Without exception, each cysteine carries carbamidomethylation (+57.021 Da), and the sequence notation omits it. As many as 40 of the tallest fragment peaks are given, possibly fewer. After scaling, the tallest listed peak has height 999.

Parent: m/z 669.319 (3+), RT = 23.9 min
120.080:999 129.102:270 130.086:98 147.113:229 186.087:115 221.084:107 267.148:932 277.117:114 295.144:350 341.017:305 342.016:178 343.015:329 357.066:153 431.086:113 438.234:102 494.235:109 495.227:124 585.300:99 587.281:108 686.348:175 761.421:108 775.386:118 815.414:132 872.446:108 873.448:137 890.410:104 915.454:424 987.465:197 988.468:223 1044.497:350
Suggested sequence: KEGTVNSVGM[Oxidation]PDAWANWK
Estimated probability: 90%
PTMs: oxidation on M10
Molecular formula: C88H132N24O28S
Calculated mass: 2004.9364 Da
Share of listed intensity explained: 23%
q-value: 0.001
Precursor neutral mass: 2004.935 Da
What each peak is: {"147.113": "y(1)+", "775.386": "y(6)+", "890.410": "y(7)+", "987.465": "y(8)+", "494.235": "y(8)++", "815.414": "b(8)+", "872.446": "b(9)+", "129.102": "y(1)-H2O+", "130.086": "y(1)-NH3+", "988.468": "y(8)+ 13C"}
Probably co-isolated: FFETQTFYQK (2+), giving b(2)+ 295.144, y(3)+ 438.234, y(4)+ 585.300, y(5)+ 686.348, y(7)+ 915.454, y(8)+ 1044.497

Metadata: Experimental condition: material: biological traces on historical clothing; extract: SDS-PAGE single band, trypsin digest. The protein sample was treated with trypsin for digestion. The mass spectrometer used for acquisition was Orbitrap Astral.